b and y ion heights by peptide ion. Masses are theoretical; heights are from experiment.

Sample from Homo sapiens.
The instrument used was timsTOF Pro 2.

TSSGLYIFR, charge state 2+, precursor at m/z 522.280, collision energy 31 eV
* 322.187 [310] = y2
* 333.140 [339] = b4
* 435.271 [476] = y3
* 446.225 [384] = b5
* 598.335 [999] = y4
* 711.419 [237] = y5
* 768.440 [387] = y6
* 855.472 [873] = y7
* 942.504 [339] = y8

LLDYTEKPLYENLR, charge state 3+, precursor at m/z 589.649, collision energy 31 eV
* 227.175 [254] = b2
* 342.202 [141] = b3
* 402.246 [179] = y3
* 452.748 [344] = y7++
* 516.795 [155] = y8++
* 531.289 [386] = y4
* 606.313 [215] = b5
* 631.841 [188] = y10++
* 694.352 [414] = y5
* 713.372 [312] = y11++
* 770.886 [999] = y12++
* 807.436 [134] = y6
* 827.428 [150] = y13++
* 904.489 [697] = y7
* 1032.584 [200] = y8
* 1161.626 [166] = y9
* 1262.674 [118] = y10

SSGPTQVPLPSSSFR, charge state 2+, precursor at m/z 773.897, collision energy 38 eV
* 409.219 [591] = y3
* 430.193 [454] = b5
* 496.251 [403] = y4
* 558.252 [605] = b6
* 657.320 [999] = b7
* 680.336 [692] = y6
* 754.373 [509] = b8
* 793.420 [527] = y7
* 867.457 [353] = b9
* 890.473 [935] = y8
* 989.541 [605] = y9
* 1117.600 [124] = y10

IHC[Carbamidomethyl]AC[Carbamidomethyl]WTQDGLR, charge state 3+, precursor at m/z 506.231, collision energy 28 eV
* 251.150 [152] = b2
* 345.224 [357] = y3
* 411.181 [325] = b3
* 414.668 [268] = b6++
* 460.251 [999] = y4
* 482.218 [345] = b4
* 518.237 [273] = y8++
* 588.310 [844] = y5
* 615.245 [263] = b10++
* 642.249 [174] = b5
* 689.358 [534] = y6
* 702.301 [61] = y11++
* 828.328 [197] = b6
* 875.437 [106] = y7
* 929.376 [126] = b7

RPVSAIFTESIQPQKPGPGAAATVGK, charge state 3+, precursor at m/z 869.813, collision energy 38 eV
* 544.790 [636] = b10++
* 601.332 [976] = b11++
* 624.383 [825] = b6
* 639.862 [855] = y14++
* 771.451 [810] = b7
* 841.965 [833] = b15++
* 872.499 [999] = b8
* 925.510 [651] = y11
* 1088.573 [439] = b10
* 1201.658 [568] = b11
* 1202.653 [83] = b24++
* 1278.716 [182] = y14
* 1329.716 [636] = b12

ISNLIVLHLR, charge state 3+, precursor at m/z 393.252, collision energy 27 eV
* 213.135 [784] = y3++
* 288.203 [90] = y2
* 425.262 [379] = y3
* 428.250 [416] = b4
* 538.346 [718] = y4
* 637.414 [999] = y5
* 750.498 [888] = y6
* 863.583 [325] = y7

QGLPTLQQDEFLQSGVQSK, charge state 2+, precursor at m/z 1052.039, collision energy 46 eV
* 299.171 [999] = b3
* 362.203 [868] = y3
* 497.272 [737] = b5
* 518.293 [779] = y5
* 605.325 [565] = y6
* 610.356 [868] = b6
* 733.384 [710] = y7
* 738.414 [902] = b7
* 846.468 [558] = y8
* 981.500 [420] = b9
* 993.536 [902] = y9
* 1257.611 [710] = b11
* 1365.664 [400] = y12
* 1493.723 [420] = y13

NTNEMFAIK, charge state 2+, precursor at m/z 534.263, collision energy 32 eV
* 216.098 [782] = b2
* 331.234 [517] = y3
* 459.183 [224] = b4
* 478.302 [465] = y4
* 609.343 [360] = y5
* 738.385 [426] = y6
* 852.428 [999] = y7
* 953.476 [426] = y8

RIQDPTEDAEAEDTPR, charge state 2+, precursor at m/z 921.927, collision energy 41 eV
* 373.219 [980] = y3
* 513.278 [826] = b4
* 1026.485 [999] = b9
* 1226.565 [628] = b11
* 1330.576 [352] = y12

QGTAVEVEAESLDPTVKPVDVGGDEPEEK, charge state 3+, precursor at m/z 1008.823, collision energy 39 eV
* 358.172 [749] = b4
* 457.241 [727] = b5
* 502.251 [721] = y4
* 586.283 [682] = b6
* 631.293 [694] = y5
* 635.794 [705] = y12++
* 685.352 [483] = b7
* 699.841 [738] = y13++
* 814.394 [744] = b8
* 848.425 [694] = y16++
* 860.363 [155] = y8
* 926.470 [766] = b18++
* 959.432 [355] = y9
* 962.481 [427] = y18++
* 1005.997 [55] = y19++
* 1014.474 [999] = b10
* 1070.518 [721] = y20++
* 1074.459 [366] = y10
* 1106.037 [710] = y21++
* 1170.558 [621] = y22++
* 1197.587 [328] = b24++
* 1220.092 [611] = y23++
* 1270.580 [283] = y12
* 1284.614 [866] = y24++
* 1329.617 [383] = b13
* 1334.148 [766] = y25++

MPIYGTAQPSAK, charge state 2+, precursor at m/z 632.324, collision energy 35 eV
* 342.185 [739] = b3
* 402.235 [492] = y4
* 505.248 [999] = b4
* 562.269 [762] = b5
* 601.330 [521] = y6
* 702.378 [833] = y7
* 734.354 [436] = b7
* 759.400 [734] = y8
* 862.413 [630] = b8
* 922.463 [985] = y9
* 1035.547 [383] = y10
* 1132.600 [445] = y11

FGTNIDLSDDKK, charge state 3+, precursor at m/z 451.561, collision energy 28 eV
* 275.208 [374] = y2
* 306.145 [284] = b3
* 390.235 [474] = y3
* 420.188 [339] = b4
* 505.262 [999] = y4
* 533.272 [154] = b5
* 592.294 [401] = y5
* 648.299 [208] = b6
* 705.378 [322] = y6
* 820.405 [441] = y7
* 933.489 [292] = y8

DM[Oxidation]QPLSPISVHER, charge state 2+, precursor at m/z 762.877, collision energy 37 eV
* 263.070 [495] = b2
* 391.128 [999] = b3
* 441.220 [770] = y3
* 488.181 [423] = b4
* 540.289 [495] = y4
* 601.265 [360] = b5
* 627.321 [500] = y5
* 688.297 [483] = b6
* 740.405 [305] = y6
* 837.458 [559] = y7
* 898.434 [406] = b8
* 924.490 [610] = y8
* 1037.574 [326] = y9
* 1134.627 [279] = y10

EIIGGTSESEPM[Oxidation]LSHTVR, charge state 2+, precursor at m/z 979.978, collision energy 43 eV
* 375.235 [488] = y3
* 470.261 [357] = b5
* 512.294 [407] = y4
* 571.309 [280] = b6
* 599.326 [999] = y5
* 658.341 [453] = b7
* 787.383 [357] = b8
* 956.498 [292] = y8
* 1085.541 [280] = y9
* 1172.573 [258] = y10